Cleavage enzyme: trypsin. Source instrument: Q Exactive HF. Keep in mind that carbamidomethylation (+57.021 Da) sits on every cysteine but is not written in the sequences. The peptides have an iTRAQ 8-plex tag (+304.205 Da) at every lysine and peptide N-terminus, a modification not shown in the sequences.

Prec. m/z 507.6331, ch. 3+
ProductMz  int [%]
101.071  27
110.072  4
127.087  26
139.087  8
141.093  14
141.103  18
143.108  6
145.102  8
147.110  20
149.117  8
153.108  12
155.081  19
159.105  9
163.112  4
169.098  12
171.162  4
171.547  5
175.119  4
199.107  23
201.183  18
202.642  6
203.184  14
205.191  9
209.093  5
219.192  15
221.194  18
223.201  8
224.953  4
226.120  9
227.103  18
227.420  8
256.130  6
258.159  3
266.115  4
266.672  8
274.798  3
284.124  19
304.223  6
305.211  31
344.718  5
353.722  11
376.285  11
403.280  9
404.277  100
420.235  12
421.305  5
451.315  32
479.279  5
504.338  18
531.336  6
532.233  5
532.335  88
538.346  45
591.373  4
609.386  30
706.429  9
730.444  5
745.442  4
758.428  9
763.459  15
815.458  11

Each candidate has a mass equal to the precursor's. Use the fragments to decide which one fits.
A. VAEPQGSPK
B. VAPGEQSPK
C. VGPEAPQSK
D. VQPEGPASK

Answer: D
Counting the matched b and y ions gives 2 for A, 4 for B, 5 for C and 10 for D.

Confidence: near certain, 99%
Matched peaks:
- 101.07: Q immonium
- 127.09: internal GP-28
- 141.10: internal PA-28
- 155.08: internal GP
- 169.10: internal PA
- 199.11: internal PE-28
- 227.10: internal PE
- 284.12: internal PEG
- 305.21: intact tag
- 344.72: y4-18^2
- 353.72: y4^2
- 376.29: a1
- 404.28: b1
- 451.32: y1
- 504.34: a2
- 532.34: b2
- 538.35: y2
- 591.37: y3-18
- 609.39: y3
- 706.43: y4
- 745.44: y5-18
- 758.43: b4
- 763.46: y5
- 815.46: b5